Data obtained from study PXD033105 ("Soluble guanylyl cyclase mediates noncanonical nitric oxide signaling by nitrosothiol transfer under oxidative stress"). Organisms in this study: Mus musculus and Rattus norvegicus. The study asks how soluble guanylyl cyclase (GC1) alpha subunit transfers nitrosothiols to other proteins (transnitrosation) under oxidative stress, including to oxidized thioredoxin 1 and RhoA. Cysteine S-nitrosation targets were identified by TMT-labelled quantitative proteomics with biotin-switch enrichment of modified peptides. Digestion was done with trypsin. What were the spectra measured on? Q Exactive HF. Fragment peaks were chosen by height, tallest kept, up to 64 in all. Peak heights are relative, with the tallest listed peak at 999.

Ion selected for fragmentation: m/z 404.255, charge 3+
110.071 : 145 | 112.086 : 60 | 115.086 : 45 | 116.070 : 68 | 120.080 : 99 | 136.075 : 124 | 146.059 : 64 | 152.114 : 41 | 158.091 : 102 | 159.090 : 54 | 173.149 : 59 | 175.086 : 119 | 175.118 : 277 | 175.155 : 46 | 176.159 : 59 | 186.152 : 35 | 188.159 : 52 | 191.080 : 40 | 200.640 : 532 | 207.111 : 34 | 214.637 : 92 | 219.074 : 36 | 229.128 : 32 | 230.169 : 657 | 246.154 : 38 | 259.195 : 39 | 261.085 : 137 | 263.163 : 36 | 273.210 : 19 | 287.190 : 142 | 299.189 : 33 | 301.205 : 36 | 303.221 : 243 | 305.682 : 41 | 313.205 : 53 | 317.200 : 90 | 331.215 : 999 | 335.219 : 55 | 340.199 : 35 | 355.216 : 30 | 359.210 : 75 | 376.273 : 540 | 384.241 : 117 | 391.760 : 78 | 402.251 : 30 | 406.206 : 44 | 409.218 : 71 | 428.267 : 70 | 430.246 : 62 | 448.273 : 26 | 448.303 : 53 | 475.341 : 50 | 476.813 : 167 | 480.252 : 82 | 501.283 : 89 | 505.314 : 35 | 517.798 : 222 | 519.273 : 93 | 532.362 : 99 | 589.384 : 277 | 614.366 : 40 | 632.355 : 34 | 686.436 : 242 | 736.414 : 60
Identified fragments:
230.169  cleaved tag
303.221  a(1)
331.215  b(1)
376.273  y(1)
406.206  internal PPPGG
428.267  b(2)
475.341  y(2)
532.362  y(3)
589.384  y(4)
686.436  y(5)
736.414  b(6)
Peptide call: (+229.16)-TPPPGGVK(+229.16), very strong, 99%
PTMs: a TMT 6/10/11-plex tag on the N-terminus and a TMT 6/10/11-plex tag on K8
Chemical formula: C50[13C]8H97N11[15N]2O14
Matched intensity: 43%
Backbone bonds with an ion: 7 of 7
Protein: Secretory carrier-associated membrane protein 1 (Scamp1, P56603)
Position in protein: 45-52